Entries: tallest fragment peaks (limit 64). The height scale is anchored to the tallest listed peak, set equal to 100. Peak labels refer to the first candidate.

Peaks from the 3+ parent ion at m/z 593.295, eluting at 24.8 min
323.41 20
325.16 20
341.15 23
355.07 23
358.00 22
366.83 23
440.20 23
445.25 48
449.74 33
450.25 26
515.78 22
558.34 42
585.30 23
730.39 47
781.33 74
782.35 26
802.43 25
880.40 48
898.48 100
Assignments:
341.15	internal PAGD
445.25	y5+
449.74	y10++
558.34	y6+
730.39	y8+
781.33	b7+
880.40	b8+
898.48	y10+
Proposed peptide: HIGPC[Carbamidomethyl]TDVPAGDIGVGGR [90%]
Modified residues: carbamidomethylation on C5
Elemental formula: C74H120N24O25S
Calculated monoisotopic mass: 1776.8577 Da
Measured neutral mass: 1776.863 Da
Residues the ladder does not order: H1-D7, P9-A10, G11-D12, G14-R18

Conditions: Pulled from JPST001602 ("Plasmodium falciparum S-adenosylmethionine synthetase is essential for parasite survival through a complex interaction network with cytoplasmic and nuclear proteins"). Sample details: organism: Plasmodium falciparum; strain: NF54; extract: streptavidin pull-down of biotinylated proteins; method: nanoLC-MS/MS Orbitrap Exploris 480 DDA positive mode. The protease used was trypsin. Acquired with HCD fragmentation.